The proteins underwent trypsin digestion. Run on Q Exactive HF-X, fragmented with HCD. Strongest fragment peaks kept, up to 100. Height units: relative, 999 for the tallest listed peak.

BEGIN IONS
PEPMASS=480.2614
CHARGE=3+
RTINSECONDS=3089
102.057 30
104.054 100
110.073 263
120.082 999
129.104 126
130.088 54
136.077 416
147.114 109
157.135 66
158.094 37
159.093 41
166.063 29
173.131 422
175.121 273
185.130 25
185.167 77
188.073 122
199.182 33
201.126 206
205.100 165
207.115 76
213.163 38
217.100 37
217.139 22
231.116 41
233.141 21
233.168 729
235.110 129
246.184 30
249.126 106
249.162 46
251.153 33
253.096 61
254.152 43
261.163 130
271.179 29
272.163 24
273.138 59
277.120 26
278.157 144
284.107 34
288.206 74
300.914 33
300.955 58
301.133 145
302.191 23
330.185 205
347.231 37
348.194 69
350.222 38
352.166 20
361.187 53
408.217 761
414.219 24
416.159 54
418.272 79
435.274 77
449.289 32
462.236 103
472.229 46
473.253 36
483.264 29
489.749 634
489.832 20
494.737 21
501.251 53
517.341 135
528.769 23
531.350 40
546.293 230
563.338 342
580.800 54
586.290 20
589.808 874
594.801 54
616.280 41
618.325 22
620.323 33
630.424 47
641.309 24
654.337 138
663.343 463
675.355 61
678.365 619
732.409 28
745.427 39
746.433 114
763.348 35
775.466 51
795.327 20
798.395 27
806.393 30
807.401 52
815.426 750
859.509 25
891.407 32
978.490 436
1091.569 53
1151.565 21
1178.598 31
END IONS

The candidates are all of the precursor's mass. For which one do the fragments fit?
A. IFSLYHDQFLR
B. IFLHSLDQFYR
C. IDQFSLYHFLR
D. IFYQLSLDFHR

Best fit: A

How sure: high
Peak identities: immonium H = 110.073; immonium F = 120.082; immonium Y = 136.077; y1-NH3 = 158.094; SL-CO internal = 173.131; y1 = 175.121; SL internal = 201.126; FS-CO internal = 207.115; FS-H2O internal = 217.100; a2 = 233.168; FS internal = 235.110; HD internal = 253.096; b2 = 261.163; y2-NH3 = 271.179; YH-CO internal = 273.138; y2 = 288.206; YH internal = 301.133; b3-H2O = 330.185; b3 = 348.194; y6²⁺ = 408.217; LYH internal = 414.219; YHD internal = 416.159; y3 = 435.274; y7²⁺ = 489.749; SLYH internal = 501.251; y8²⁺ = 546.293; y4 = 563.338; y9-H2O²⁺ = 580.800; y9²⁺ = 589.808; y10-H2O²⁺ = 654.337; y10²⁺ = 663.343; y5 = 678.365; y6-NH3 = 798.395; y6 = 815.426; y7 = 978.490; y8 = 1091.569; b9 = 1151.565